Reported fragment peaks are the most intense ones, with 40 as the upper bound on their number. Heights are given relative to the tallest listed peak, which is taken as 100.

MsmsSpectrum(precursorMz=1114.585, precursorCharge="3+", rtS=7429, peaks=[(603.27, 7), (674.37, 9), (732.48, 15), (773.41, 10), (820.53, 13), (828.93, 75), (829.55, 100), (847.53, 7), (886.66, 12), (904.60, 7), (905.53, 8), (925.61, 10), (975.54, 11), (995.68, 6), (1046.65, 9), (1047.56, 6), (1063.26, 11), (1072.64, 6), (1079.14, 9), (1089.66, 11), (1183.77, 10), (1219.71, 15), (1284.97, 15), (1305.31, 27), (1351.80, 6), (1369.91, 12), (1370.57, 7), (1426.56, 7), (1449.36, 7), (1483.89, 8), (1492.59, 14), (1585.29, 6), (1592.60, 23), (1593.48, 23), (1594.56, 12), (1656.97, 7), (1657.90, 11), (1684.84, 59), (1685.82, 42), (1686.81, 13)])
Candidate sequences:
1) [TMT6plex]-QSTQVMAASMSAFDPLK[TMT6plex]NQDEINK[TMT6plex] at M+1	0.75
2) [TMT6plex]-QSTQVMAASMSAFDPLK[TMT6plex]N[Deamidated]QDEINK[TMT6plex]	0.05
Fragment ions for the first candidate: 828.93: y10^2; 1684.84: b14; 1685.82: b14 13C; 1305.31: b20^2; 1284.97: y19^2; 732.48: y4; 1492.59: y23^2; 1369.91: b21^2; 886.66: y11^2; 1089.66: y7; 975.54: y6 or b7; 773.41: b5; 1183.77: y17^2 or b18^2; 674.37: b4; 1046.65: b8; 904.60: b6; 1656.97: y10; 1426.56: b22^2; 847.53: y5; 1047.56: b8 13C; 1351.80: b11; 1072.64: y7-NH3; 995.68: y13^2

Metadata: The material is from Homo sapiens. The peptides come from proteins digested with trypsin. Instrument: Orbitrap Fusion Lumos; fragmentation: CID. Fragment m/z values are accurate only to about 0.5.